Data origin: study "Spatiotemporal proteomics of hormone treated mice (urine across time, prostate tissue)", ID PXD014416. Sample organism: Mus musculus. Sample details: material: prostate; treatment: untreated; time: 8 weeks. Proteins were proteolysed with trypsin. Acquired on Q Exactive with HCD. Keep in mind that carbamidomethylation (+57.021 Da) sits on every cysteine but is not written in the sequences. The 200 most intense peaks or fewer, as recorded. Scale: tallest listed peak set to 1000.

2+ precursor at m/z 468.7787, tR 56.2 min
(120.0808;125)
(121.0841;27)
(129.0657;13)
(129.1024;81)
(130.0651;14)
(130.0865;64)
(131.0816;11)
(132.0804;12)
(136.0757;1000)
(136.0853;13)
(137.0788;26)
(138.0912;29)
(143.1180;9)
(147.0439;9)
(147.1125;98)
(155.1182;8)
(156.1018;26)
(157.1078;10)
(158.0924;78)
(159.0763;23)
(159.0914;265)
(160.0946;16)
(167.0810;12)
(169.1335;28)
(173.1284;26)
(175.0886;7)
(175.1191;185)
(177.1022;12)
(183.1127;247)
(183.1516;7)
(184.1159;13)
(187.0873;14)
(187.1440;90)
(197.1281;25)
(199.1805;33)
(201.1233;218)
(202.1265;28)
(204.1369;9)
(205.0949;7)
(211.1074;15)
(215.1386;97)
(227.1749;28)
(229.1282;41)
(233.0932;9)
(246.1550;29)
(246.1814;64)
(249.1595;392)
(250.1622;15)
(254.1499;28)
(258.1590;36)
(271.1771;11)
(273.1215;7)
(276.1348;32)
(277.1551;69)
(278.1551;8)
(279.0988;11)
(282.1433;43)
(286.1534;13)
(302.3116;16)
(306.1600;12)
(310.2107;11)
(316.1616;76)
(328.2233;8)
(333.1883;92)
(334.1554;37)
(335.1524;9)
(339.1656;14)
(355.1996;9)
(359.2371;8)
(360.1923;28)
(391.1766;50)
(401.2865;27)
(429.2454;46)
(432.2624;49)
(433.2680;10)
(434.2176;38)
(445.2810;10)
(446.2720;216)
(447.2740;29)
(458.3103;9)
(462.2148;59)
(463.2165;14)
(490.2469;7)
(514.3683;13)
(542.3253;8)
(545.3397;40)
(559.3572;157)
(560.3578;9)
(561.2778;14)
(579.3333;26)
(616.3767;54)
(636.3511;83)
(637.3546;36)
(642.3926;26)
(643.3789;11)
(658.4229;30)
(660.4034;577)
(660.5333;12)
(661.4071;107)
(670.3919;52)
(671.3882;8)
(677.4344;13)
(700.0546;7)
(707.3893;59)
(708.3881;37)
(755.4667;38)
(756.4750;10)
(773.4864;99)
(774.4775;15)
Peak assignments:
- 175.1191: y1
- 246.1550: y2
- 333.1883: y3
- 446.2720: y4
- 559.3572: y5
- 660.4034: y6
- 773.4864: y7
- 277.1551: b2
- 157.1078: y1-H2O
- 158.0924: y1-NH3
- 229.1282: y2-NH3
- 316.1616: y3-NH3
- 429.2454: y4-NH3
- 542.3253: y5-NH3
- 271.1771: y5-H2O^2
- 642.3926: y6-H2O
- 643.3789: y6-NH3
- 360.1923: b3-H2O
- 249.1595: a2
- 131.0816: int(SA-CO)
- 159.0763: int(SA)
- 173.1284: int(LS-CO)
- 183.1127: int(LS-H2O)
- 187.1440: int(LT-CO)
- 197.1281: int(LT-H2O)
- 199.1805: int(LL-CO)
- 201.1233: int(LS)
- 215.1386: int(LT)
- 227.1749: int(LL)
- 310.2107: int(LTL-H2O)
- 328.2233: int(LTL)
- 136.0757: Y immonium
- 137.0788: Y immonium isotope
- 184.1159: int(LS-H2O) isotope
- 202.1265: int(LS) isotope
- 250.1622: a2 isotope
- 447.2740: y4 isotope
- 560.3578: y5 isotope
- 661.4071: y6 isotope
Possible identities:
- YLTLLSAR - very strong
Mods: none; Elemental formula: C43H73N11O12; Error: -1.2 ppm; Matched intensity: 67%; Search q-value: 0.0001; Species: Mus musculus; Precursor neutral mass: 935.543 Da